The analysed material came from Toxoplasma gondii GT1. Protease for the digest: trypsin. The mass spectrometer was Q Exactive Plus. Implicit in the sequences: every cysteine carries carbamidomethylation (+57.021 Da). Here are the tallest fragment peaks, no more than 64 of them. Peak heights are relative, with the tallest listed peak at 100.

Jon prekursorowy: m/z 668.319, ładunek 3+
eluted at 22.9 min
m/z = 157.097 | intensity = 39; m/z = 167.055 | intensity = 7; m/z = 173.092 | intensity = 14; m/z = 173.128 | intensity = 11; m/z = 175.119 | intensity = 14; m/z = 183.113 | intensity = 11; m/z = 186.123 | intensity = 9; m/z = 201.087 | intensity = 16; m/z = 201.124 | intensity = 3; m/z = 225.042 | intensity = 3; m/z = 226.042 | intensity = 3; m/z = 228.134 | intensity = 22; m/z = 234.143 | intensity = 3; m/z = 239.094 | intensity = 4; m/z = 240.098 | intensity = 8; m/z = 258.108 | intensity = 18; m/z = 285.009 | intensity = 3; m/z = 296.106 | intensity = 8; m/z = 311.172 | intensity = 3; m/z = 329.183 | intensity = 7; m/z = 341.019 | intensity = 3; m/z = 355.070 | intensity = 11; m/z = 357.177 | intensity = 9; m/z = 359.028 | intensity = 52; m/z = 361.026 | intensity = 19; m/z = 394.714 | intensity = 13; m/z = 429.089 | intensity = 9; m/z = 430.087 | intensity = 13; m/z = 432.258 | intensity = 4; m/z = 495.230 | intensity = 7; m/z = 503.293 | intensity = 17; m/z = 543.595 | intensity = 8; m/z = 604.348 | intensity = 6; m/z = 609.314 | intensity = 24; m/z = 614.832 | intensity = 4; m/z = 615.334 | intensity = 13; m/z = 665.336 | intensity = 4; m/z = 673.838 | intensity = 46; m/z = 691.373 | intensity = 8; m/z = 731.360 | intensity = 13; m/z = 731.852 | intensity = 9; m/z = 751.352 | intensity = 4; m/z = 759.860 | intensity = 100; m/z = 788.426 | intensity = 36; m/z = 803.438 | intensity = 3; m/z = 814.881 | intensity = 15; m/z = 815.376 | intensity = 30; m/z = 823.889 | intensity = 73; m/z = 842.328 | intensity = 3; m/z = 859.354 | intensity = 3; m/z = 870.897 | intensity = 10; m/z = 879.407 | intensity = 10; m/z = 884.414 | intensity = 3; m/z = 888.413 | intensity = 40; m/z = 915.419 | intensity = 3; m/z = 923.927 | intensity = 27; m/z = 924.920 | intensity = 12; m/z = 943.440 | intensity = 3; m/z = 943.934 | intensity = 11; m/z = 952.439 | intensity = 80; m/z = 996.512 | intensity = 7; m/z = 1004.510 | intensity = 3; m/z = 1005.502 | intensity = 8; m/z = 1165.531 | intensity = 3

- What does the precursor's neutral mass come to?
  2001.935 Da. Working: subtract the proton mass 1.00728 from the m/z, then multiply by 3.

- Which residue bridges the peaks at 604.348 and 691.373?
  The gap amounts to 87.025; the matching residue is serine (S) at residue mass 87.032.

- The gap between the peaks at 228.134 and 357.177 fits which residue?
  Observed 129.043, residue mass 129.043, matched to glutamate (E).

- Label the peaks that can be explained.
  175.119 y1; 432.258 y4; 503.293 y5; 604.348 y6; 691.373 y7; 788.426 y8; 394.714 y8++; 1004.510 y10; 609.314 y12++; 673.838 y13++; 759.860 y15++; 823.889 y16++; 888.413 y17++; 923.927 y18++; 952.439 y19++; 157.097 b2; 228.134 b3; 357.177 b4; 751.352 y15-NH3++; 814.881 y16-H2O++; 815.376 y16-NH3++; 879.407 y17-H2O++; 915.419 y18-NH3++; 943.440 y19-H2O++; 943.934 y19-NH3++; 329.183 a4; 173.092 int(TA); 201.087 int(AE); 240.098 int(EQ-H2O); 258.108 int(EQ)

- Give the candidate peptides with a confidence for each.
  VGAEQGDEGRSEPSTASGLR (very high)

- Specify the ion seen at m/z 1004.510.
  The peak at m/z 1004.510 is y10: the last 10 residues (SEPSTASGLR), charge 1+.